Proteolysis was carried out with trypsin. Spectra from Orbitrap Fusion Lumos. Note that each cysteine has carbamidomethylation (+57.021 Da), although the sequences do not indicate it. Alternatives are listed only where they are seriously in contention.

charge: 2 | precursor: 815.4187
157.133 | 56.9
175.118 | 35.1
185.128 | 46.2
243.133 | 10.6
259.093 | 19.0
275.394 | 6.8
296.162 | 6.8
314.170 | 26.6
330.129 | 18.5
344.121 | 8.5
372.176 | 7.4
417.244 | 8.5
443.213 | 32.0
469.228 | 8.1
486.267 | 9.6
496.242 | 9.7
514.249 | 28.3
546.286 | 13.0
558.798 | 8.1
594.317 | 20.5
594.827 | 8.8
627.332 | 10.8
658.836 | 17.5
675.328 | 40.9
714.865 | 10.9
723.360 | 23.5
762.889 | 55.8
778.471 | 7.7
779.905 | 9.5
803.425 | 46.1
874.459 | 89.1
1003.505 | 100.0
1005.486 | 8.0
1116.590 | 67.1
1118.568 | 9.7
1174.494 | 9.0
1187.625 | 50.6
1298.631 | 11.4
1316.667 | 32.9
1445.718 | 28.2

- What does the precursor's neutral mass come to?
  1628.823 Da, found by subtracting 1.00728 from the m/z and multiplying the difference by 2.

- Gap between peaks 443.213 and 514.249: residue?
  Spacing 71.036 -> alanine (A), residue mass 71.037.

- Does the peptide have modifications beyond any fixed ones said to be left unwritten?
  No.

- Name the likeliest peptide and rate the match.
  ALEEALEAKEELER (very high, 99%)

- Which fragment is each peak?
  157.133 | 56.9 [a2]
175.118 | 35.1 [y1]
185.128 | 46.2 [b2]
243.133 | 10.6 [int(LE)]
259.093 | 19.0 [int(EE)]
275.394 | 6.8 [unknown]
296.162 | 6.8 [b3-H2O]
314.170 | 26.6 [b3]
330.129 | 18.5 [int(EEA)]
344.121 | 8.5 [unknown]
372.176 | 7.4 [int(LEE)]
417.244 | 8.5 [y3]
443.213 | 32.0 [b4]
469.228 | 8.1 [unknown]
486.267 | 9.6 [unknown]
496.242 | 9.7 [b5-H2O]
514.249 | 28.3 [b5]
546.286 | 13.0 [y4]
558.798 | 8.1 [y9^2]
594.317 | 20.5 [y10^2]
594.827 | 8.8 [unknown]
627.332 | 10.8 [b6]
658.836 | 17.5 [y11^2]
675.328 | 40.9 [y5]
714.865 | 10.9 [unknown]
723.360 | 23.5 [y12^2]
762.889 | 55.8 [unknown]
778.471 | 7.7 [unknown]
779.905 | 9.5 [y13^2]
803.425 | 46.1 [y6]
874.459 | 89.1 [y7]
1003.505 | 100.0 [y8]
1005.486 | 8.0 [unknown]
1116.590 | 67.1 [y9]
1118.568 | 9.7 [unknown]
1174.494 | 9.0 [unknown]
1187.625 | 50.6 [y10]
1298.631 | 11.4 [unknown]
1316.667 | 32.9 [y11]
1445.718 | 28.2 [y12]

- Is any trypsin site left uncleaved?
  Yes, 1: after K9.